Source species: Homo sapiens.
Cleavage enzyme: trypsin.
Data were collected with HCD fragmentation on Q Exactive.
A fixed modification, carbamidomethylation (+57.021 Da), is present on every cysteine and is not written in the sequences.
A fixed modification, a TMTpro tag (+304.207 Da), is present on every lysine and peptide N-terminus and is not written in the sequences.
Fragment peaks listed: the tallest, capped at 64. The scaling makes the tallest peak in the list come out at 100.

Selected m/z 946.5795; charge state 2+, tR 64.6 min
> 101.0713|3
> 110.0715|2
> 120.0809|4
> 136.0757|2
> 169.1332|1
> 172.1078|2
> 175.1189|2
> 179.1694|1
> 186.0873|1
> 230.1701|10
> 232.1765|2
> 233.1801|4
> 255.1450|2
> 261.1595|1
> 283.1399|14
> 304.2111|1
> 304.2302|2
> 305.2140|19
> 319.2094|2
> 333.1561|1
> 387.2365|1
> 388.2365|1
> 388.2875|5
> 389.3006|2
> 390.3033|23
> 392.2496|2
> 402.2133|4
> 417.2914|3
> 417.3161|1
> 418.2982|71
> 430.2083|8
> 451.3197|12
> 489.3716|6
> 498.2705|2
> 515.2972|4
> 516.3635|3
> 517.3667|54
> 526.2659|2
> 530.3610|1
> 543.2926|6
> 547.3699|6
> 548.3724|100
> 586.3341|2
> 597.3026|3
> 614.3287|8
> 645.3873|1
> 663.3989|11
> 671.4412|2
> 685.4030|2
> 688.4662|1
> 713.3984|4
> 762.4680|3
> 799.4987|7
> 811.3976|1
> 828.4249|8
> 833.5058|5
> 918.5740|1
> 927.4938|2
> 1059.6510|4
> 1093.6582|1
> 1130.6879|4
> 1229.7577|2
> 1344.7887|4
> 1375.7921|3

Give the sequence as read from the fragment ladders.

The precursor at m/z 946.5795 with charge 2+ has a neutral mass of 1891.144 Da.

From the C-terminus, the y series, with water plus one proton (19.018) as its origin:
y1 451.3197: +432.3019 = K(+304.21)
y2 548.3724: +97.0527 = P
y3 663.3989: +115.0265 = D
y4 762.4680: +99.0691 = V
y5 833.5058: +71.0378 = A
y7 1093.6582: +260.1524 = possibly F + L/I (order not shown)
y(n) 1375.7921: +282.1339 = a stretch of undetermined residues
Gap from the last y ion to MH+: 516.36 = possibly L/I + V, after taking off the terminal +304.21 (order not shown)

b ions read from the N-terminal end; the starting point is a proton (1.007):
b1 418.2982: +417.2909 = L/I with the terminal +304.21
b2 517.3667: +99.0685 = V
b4 671.4412: +154.0745 = possibly G + P (order not shown)
b5 799.4987: +128.0575 = Q
b7 1059.6510: +260.1523 = possibly F + L/I (order not shown)
b8 1130.6879: +71.0369 = A
b9 1229.7577: +99.0698 = V
b10 1344.7887: +115.0310 = D
Gap between the last b ion and the whole peptide (MH+, less water): 529.35 = possibly K(+304.21) + P (order not shown)

What the steps support is LV[154.0745]Q[260.1523]AVDPK; they leave the rest open. L is written for L/I.

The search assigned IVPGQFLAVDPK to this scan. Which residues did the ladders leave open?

The gap of 154.0745 is PG, calculated 154.074.
The gap of 260.1523 is FL, calculated 260.152.
The peptide's calculated mass is 1891.143 Da.

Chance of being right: 99%
What each peak is: immonium Q = 101.07, immonium F = 120.08, internal GQ = 186.09, internal FL = 261.16, internal PGQ = 283.14, tag ion = 305.21, internal GQF = 333.16, a1 = 390.30, b1 = 418.30, internal PGQF = 430.21, y1 = 451.32, a2 = 489.37, b2 = 517.37, y2-H2O = 530.36, internal PGQFL = 543.29, y2 = 548.37, internal PGQFLA = 614.33, y3-H2O = 645.39, y3 = 663.40, b4 = 671.44, y4 = 762.47, b5 = 799.50, y5 = 833.51, b7 = 1059.65, y7 = 1093.66, b8 = 1130.69, b9 = 1229.76, b10 = 1344.79, y10 = 1375.79